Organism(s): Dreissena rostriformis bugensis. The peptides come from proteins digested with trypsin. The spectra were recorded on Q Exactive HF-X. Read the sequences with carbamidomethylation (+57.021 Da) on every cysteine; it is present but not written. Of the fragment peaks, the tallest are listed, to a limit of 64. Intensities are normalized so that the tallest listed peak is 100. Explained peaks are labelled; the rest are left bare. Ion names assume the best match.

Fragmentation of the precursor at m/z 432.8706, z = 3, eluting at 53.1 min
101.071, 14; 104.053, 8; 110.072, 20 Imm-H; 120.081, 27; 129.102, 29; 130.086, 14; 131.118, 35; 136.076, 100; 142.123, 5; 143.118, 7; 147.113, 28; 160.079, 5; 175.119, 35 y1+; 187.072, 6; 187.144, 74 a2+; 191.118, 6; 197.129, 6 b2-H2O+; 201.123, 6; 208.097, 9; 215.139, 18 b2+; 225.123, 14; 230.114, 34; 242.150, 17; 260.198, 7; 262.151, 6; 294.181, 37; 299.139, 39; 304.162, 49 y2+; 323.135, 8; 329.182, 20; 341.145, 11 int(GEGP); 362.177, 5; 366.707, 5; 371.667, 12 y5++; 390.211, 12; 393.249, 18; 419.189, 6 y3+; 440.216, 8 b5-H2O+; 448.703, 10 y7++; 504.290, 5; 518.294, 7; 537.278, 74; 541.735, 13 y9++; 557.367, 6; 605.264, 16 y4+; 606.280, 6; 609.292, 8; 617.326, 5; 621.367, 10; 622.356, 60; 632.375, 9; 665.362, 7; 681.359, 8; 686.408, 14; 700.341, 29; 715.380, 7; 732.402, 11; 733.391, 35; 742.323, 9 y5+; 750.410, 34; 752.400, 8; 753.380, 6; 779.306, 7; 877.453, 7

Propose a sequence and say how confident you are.
TIGEGPHWDER
Probability correct: 0.99

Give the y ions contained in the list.
y1, y2, y3, y4, y5, y7 and y9.